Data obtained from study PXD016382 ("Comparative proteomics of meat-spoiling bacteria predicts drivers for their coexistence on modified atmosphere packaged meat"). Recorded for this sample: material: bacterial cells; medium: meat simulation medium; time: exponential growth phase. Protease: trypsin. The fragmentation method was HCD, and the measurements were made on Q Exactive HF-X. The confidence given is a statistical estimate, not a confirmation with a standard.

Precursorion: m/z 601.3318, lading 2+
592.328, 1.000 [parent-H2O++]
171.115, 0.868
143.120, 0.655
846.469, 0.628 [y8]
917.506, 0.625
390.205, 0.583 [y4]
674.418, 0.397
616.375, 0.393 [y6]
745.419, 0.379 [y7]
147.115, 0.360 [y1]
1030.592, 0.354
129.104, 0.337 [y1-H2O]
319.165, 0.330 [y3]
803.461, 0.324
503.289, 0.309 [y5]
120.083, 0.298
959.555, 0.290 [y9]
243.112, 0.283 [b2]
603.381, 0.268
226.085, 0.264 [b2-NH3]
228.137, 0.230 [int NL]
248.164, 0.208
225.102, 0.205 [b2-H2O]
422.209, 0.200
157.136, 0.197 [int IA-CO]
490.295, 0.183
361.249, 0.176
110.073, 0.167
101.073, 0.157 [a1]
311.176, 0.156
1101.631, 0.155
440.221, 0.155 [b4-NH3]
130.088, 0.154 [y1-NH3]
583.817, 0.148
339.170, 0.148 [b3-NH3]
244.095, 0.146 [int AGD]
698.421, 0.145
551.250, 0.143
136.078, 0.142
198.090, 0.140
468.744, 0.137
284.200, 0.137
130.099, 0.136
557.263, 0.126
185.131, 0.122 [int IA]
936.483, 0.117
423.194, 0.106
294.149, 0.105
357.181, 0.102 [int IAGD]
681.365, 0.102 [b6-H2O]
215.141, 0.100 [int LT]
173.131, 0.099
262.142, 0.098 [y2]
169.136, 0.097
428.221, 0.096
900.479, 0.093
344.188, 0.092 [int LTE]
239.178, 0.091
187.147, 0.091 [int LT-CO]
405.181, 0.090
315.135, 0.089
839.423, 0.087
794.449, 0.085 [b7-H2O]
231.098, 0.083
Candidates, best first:
#1 QNLTELIAGDK (high, 99%)
PTMs: none; Theoretical neutral mass: 1200.6350 Da; Precursor mass error: +11.7 ppm; Cleavages seen: 9 of 10; From protein: Aspartokinase (RAK27_01810, A0AAW9JV98); Measured neutral mass: 1200.649 Da; Residues whose order the peaks leave open: Q1-N2
Probably mixed in: VALNEALEITK/2 at m/z 600.85, with 171.12 (b2), 248.16 (y2), 284.20 (b3), 361.25 (y3), 490.30 (y4), 603.38 (y5), 674.42 (y6), 803.46 (y7), 917.51 (y8), 1030.59 (y9), 1101.63 (y10)